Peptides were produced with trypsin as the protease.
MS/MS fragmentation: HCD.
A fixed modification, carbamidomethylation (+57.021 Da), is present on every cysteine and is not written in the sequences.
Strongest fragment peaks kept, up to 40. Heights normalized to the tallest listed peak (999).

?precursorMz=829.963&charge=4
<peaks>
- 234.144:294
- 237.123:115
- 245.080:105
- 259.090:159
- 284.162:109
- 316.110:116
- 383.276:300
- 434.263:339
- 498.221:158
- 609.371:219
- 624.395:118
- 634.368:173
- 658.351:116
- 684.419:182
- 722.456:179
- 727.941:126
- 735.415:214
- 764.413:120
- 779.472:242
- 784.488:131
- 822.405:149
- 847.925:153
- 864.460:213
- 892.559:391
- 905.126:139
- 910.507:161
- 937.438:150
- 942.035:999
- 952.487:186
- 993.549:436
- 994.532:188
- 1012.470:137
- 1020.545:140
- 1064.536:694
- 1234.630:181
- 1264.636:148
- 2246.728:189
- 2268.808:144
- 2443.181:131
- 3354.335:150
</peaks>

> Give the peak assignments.
y2 at 234.144 | y4 at 434.263 | y6 at 634.368 | y7 at 735.415 | y8 at 864.460 | y10 at 1064.536 | y12 at 1234.630 | b3 at 383.276 | b5 at 609.371 | b6 at 722.456 | b7 at 779.472 | b8 at 892.559 | b12²⁺ at 684.419 | b13²⁺ at 727.941 | b14²⁺ at 784.488 | b17²⁺ at 942.035 | int(EE) at 259.090 | int(EAD) at 316.110

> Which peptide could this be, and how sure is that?
RILPELGITKVFSLEADLSGIAEETSLTVSK
Estimated probability: 0.99

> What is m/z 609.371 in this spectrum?
The m/z 609.371 peak is b5, meaning the first 5 residues (RILPE), charge 1+.

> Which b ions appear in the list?
b3, b5, b6, b7, b8, b12, b13, b14 and b17.

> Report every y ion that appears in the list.
y2, y4, y6, y7, y8, y10 and y12.